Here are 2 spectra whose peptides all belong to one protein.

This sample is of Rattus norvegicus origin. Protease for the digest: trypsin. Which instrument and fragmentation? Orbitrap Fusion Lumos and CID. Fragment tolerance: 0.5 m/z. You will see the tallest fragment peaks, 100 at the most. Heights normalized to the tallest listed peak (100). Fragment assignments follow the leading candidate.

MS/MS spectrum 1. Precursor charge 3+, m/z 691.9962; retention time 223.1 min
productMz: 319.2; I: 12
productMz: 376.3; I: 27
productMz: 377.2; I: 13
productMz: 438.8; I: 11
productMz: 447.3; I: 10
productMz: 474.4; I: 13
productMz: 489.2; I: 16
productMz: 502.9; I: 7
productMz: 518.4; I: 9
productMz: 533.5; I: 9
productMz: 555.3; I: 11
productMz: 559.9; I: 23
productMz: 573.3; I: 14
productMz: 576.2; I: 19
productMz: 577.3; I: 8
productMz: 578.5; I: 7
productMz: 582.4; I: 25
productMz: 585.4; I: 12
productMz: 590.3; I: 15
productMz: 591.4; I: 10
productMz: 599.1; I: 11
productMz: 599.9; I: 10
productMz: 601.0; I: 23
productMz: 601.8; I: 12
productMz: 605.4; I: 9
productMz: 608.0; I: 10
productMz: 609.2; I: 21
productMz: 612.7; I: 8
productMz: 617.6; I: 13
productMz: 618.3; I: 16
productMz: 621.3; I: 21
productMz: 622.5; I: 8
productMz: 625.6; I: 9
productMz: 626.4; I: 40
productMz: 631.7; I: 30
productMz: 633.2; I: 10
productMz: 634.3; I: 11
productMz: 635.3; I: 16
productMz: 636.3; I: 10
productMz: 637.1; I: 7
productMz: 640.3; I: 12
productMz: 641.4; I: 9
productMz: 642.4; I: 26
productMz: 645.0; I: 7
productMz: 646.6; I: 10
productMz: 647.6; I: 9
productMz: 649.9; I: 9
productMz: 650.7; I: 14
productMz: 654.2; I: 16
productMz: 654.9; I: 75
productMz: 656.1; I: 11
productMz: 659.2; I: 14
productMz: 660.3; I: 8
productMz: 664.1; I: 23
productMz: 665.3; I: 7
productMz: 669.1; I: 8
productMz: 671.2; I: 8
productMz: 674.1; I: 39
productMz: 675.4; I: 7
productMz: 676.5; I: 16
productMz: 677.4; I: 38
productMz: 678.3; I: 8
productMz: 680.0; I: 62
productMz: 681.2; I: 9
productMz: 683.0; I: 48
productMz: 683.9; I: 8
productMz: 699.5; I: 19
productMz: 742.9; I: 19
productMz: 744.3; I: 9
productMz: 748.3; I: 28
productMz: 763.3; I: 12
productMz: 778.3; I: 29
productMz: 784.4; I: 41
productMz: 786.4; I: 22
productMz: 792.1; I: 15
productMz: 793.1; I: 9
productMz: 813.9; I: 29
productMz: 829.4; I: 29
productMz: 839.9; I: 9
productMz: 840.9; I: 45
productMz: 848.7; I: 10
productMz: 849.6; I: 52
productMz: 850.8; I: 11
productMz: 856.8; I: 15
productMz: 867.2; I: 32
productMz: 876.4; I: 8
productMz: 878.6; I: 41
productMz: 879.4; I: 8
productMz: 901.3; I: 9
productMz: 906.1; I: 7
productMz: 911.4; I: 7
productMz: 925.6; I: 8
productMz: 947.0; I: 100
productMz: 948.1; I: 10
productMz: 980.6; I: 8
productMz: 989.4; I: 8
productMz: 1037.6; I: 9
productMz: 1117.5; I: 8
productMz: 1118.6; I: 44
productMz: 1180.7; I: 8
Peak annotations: y2 (319.2), y3 (376.3), y4 (489.2), y5 (590.3), y6 (677.4), y7 (748.3), y8 (911.4), b4 (763.3), b5 (876.4), b8 2+ (582.4), b9 2+ (664.1), b10 2+ (699.5), b11 2+ (742.9), b14 2+ (878.6), b15 2+ (947.0), b9-H2O 2+ (654.9), b12-H2O 2+ (784.4), b13-H2O 2+ (840.9), y15-H2O 2+ or b13 2+ (849.6), y6 13C (678.3)
ID: (tmt)-EMSWIADTYASTIGHY [firm, 99%]

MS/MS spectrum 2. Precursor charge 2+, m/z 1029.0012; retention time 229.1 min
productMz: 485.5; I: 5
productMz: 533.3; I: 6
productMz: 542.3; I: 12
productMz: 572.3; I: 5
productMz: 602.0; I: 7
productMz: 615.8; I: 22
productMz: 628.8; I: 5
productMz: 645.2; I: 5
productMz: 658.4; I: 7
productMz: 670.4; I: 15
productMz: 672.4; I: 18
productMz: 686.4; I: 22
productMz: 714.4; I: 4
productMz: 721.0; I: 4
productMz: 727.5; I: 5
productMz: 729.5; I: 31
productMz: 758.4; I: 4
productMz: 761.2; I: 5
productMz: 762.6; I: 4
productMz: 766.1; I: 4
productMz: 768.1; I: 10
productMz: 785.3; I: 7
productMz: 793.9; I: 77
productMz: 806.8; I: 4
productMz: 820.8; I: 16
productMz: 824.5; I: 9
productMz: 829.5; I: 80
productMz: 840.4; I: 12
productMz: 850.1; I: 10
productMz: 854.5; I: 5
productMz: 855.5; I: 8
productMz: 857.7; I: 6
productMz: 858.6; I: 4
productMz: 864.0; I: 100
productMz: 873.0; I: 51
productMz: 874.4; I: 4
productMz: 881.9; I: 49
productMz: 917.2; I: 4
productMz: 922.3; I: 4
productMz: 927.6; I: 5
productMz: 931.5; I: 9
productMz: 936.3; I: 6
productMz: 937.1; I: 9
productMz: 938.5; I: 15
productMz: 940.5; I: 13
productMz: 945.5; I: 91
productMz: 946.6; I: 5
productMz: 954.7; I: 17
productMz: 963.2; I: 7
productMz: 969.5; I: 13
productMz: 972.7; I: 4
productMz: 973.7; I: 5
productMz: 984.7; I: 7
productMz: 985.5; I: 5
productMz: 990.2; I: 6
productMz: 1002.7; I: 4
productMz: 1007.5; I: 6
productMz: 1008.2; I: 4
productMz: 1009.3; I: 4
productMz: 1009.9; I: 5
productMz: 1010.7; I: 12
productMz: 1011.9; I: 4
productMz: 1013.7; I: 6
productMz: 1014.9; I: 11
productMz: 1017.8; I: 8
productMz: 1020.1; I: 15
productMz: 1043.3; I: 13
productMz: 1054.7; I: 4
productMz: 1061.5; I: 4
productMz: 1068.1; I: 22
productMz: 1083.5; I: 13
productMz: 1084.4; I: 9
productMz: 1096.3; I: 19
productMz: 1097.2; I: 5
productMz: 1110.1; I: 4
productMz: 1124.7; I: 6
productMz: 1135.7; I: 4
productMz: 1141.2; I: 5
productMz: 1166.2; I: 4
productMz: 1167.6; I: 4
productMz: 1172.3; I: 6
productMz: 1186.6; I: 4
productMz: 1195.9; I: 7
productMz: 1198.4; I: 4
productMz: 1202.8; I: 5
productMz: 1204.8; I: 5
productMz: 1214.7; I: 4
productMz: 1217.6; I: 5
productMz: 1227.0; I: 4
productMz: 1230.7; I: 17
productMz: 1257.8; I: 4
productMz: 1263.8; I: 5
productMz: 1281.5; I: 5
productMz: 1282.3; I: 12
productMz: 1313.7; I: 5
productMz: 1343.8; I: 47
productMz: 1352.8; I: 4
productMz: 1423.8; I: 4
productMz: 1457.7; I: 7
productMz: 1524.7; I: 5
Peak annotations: y6 (714.4), y13 (1524.7), b3 (533.3), b4 (670.4), b5 (727.5), b6 (840.4), b7 (969.5), b8 (1083.5), b8 2+ (542.3), b9 (1230.7), b9 2+ (615.8), b10 (1343.8), b10 2+ (672.4), b11 (1457.7), b11 2+ (729.5), b12 2+ (793.9), b13 2+ (829.5), b14 2+ (873.0), b15 2+ (954.7), b14-H2O 2+ (864.0), parent-H2O 2+ (1020.1), b8 13C (1084.4)
ID: (tmt)-GVFHGIENFINEASYM [firm, 99%]

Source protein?
Glutamate dehydrogenase 1, mitochondrial (Glud1, P10860).

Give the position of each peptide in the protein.
EMSWIADTYASTIGHY (232-247), GVFHGIENFINEASYM (275-290).

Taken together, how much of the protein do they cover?
They cover 6% of the protein, 32 of its 558 residues.